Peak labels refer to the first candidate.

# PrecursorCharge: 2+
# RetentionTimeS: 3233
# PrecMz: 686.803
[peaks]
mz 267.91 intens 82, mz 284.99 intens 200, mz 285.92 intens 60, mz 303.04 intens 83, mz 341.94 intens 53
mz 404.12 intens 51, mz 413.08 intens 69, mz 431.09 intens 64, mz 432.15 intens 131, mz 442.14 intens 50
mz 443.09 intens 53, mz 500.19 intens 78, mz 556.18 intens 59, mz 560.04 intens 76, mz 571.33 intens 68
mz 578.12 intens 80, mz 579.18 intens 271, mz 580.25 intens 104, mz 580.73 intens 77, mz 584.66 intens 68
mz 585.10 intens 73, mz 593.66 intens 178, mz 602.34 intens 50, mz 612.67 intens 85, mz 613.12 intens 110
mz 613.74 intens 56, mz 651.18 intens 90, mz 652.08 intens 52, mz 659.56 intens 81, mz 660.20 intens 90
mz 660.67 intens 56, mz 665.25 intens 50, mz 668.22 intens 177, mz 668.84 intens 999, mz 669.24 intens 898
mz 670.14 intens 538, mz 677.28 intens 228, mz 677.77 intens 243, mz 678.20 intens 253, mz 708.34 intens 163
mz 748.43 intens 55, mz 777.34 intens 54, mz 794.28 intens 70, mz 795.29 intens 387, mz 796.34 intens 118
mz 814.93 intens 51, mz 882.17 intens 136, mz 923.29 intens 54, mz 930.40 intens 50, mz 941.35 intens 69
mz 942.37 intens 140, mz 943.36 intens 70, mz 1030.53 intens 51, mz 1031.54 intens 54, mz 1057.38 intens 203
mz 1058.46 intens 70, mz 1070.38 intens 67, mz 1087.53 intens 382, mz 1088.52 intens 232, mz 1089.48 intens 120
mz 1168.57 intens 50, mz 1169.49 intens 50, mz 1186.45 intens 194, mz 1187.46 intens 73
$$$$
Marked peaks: 303.04 [y2] | 432.15 [y3] | 579.18 [y4] | 708.34 [y5] | 795.29 [y6] | 942.37 [y7] | 1057.38 [y8] | 1186.45 [y9] | 593.66 [y9++] | 431.09 [b4] | 578.12 [b5] | 665.25 [b6] | 794.28 [b7] | 941.35 [b8] | 1070.38 [b9] | 777.34 [y6-H2O] | 1169.49 [y9-NH3] | 413.08 [b4-H2O] | 923.29 [b8-H2O] | 677.77 [precursor-H2O++] | 580.25 [y4 M+1] | 796.34 [y6 M+1] | 943.36 [y7 M+1] | 1058.46 [y8 M+1] | 1187.46 [y9 M+1]
First choice: SVEDFSEFEQR
Confidence: high, 99%
Explained intensity: 34%
Bonds covered: 8 of 10
Protein: Cytochrome B6 (HLI17_21570, A0A7Y2R7T7)
Protein positions: 280-290
Order taken from the database: S1-V2, Q10-R11

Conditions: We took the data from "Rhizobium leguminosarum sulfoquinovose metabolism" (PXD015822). Organism: Rhizobium cf. leguminosarum. Sample details: material: whole cell lysate; treatment: sulfoquinovose. Protease: trypsin. Acquisition details: instrument LTQ Orbitrap Elite, fragmentation CID. Fragment masses are of low resolution, good to about 0.5 m/z.